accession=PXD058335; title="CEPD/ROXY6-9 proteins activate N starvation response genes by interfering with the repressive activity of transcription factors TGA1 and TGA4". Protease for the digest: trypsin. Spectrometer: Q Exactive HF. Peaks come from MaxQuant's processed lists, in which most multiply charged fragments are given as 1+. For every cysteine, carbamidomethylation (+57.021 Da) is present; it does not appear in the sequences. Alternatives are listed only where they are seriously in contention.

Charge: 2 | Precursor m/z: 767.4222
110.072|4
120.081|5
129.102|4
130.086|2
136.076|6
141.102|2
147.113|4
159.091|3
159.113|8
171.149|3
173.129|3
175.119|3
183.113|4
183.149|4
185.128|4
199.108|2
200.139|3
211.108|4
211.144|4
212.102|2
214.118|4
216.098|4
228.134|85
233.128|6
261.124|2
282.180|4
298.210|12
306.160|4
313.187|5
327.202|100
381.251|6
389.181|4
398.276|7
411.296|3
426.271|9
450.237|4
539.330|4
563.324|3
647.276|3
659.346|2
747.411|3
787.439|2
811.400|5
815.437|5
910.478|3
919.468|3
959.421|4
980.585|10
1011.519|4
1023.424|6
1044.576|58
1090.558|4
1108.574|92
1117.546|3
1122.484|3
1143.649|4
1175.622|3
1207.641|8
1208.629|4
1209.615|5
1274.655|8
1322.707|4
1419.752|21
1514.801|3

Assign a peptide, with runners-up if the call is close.
LNVVPTVTM[Oxidation]LGVM[Oxidation]K (almost certain)

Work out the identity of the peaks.
327.202 b3 | 1108.574 y10 | 228.134 b2 | 1044.576 y10-CH4SO | 426.271 b4 | 1207.641 y11 | 398.276 a4 | 313.187 internal NVV | 811.400 y7 | 129.102 y1-H2O | 211.108 b2-NH3 | 1143.649 y11-CH4SO | 1011.519 y9 | 147.113 y1 | 450.237 y4 | 1090.558 y10-H2O | 214.118 internal NV | 200.139 a2 | 563.324 y5 | 910.478 y8 | 747.411 y7-CH4SO | 659.346 internal PTVTM[Oxidation]L | 199.108 internal PT | 130.086 y1-NH3

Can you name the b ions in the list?
b2, b3 and b4.